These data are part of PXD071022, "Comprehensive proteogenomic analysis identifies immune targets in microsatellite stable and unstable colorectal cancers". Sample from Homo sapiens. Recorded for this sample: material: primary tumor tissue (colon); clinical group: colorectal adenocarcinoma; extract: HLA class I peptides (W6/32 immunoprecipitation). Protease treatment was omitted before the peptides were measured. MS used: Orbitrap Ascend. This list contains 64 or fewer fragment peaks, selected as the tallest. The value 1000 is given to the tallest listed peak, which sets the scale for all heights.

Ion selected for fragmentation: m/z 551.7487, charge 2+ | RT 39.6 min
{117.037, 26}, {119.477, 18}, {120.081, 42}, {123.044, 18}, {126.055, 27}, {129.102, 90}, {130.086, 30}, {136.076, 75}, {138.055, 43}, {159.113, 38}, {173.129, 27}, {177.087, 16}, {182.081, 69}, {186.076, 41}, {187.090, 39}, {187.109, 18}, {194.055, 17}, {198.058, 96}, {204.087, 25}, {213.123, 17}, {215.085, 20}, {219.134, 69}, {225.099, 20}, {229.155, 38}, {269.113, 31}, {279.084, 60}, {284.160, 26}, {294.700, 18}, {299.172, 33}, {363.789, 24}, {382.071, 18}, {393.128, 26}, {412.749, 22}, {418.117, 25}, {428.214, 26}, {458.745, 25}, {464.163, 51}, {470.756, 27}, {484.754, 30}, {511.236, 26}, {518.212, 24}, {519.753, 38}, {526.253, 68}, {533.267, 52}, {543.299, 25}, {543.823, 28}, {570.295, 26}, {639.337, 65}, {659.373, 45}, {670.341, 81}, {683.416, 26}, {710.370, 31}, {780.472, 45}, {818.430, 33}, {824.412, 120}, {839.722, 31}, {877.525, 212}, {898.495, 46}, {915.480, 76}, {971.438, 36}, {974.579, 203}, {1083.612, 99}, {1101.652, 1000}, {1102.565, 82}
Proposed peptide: MM(+15.99)NAIKESY (moderate); or M(+15.99)MNAIKESY (very weak)
The site of the modification is ambiguous.
Protein match: Polycomb protein EED (EED, O75530)
Protein positions: 270-278
Species: Homo sapiens
Ion assignments under the best match:
824.412 → y7
136.076 → Y immonium
182.081 → y1
526.253 → y4
639.337 → y5
279.084 → b2
464.163 → b4
519.753 → parent-CH4SO^2
971.438 → y8
710.370 → y6
269.113 → y2
393.128 → b3
215.085 → b2-CH4SO